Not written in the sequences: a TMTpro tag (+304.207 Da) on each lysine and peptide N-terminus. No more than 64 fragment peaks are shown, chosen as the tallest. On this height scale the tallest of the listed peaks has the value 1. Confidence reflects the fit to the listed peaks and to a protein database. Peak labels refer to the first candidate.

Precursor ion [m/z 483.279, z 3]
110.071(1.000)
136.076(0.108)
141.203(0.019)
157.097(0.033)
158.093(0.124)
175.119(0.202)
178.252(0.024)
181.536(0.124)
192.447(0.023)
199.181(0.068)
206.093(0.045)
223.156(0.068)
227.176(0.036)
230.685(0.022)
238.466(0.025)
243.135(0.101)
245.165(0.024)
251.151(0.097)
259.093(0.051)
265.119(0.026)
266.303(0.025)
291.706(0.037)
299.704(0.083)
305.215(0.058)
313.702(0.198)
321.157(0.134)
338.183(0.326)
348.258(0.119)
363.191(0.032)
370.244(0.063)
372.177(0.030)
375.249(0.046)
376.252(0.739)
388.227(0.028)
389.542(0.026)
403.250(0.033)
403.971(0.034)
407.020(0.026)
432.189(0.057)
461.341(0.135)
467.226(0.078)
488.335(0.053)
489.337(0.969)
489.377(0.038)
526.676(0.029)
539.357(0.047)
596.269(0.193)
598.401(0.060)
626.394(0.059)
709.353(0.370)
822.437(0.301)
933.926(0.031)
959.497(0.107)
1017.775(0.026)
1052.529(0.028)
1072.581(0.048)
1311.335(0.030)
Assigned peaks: y1 +R = 175.12, y2 +Y = 338.18, y3 +E = 467.23, y4 +E = 596.27, y5 +L = 709.35, y6 +L = 822.44, y7 +H = 959.50, y8 +L = 1072.58, b1 +A = 376.25, b2 +L = 489.34, b3 +H = 626.39, b3²⁺ = 313.70, b4²⁺ +L = 370.24, y1-NH3 = 158.09, y2-NH3 = 321.16, a1 = 348.26, a2 = 461.34, a3 = 598.40, LL-CO internal = 199.18, LH-CO internal = 223.16, LL internal = 227.18, LE internal = 243.14, LH internal = 251.15, EE internal = 259.09, LEE internal = 372.18, H immonium = 110.07, Y immonium = 136.08, tag ion = 305.22
Best match: ALHLLEEYR (almost certain, 99%)
Mods: only the fixed ones; Elemental formula: C60[13C]7H107N15[15N]2O18; Bonds covered: 8 of 8; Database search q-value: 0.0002; Protein match: Disks large homolog 1 (Dlg1, Q811D0); Neutral mass: 1446.815 Da

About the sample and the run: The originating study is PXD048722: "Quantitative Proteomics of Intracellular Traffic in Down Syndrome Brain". The origin of the sample is Mus musculus. Sample details: strain: Ts65Dn x B6C3F1 offspring; material: cerebral cortex synaptic fraction; extract: Triton-insoluble synaptic fraction. Protease: trypsin. Instrument: Orbitrap Fusion.